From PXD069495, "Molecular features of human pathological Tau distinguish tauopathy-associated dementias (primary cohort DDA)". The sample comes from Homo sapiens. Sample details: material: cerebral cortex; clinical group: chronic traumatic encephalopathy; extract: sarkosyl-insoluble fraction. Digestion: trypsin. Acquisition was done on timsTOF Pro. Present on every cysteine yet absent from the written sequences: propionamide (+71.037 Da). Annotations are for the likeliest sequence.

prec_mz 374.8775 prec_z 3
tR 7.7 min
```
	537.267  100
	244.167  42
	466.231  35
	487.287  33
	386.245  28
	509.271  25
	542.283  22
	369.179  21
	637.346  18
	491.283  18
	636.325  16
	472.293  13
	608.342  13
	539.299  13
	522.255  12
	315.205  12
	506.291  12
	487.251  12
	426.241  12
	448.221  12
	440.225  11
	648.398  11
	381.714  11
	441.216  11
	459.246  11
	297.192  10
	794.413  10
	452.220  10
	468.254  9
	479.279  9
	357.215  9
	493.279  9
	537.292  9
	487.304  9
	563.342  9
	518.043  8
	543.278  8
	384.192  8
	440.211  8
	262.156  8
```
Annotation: b(5) 537.267; y(2) 244.167; b(4) 466.231; y(5) 487.287; y(4) 386.245; a(5) 509.271; b(3) 369.179; b(6) 636.325; a(6) 608.342; y(3) 315.205; y(10)++ 506.291; b(4)-H2O 448.221; b(9)++ 440.225; y(3)-H2O 297.192
Proposed peptide: (pyro)-EEKPAVTAAPK 85%
Modified residues: cyclisation to pyroglutamate on the N-terminus | Formula: C50H83N13O16 | Mass error: +2.3 ppm | Matched intensity: 57% | Cleavages seen: 8 of 10 | Protein: Alpha-crystallin B chain (CRYAB, P02511) | Position in protein: 164-174 | Residues whose order the peaks leave open: E2-K3, P10-K11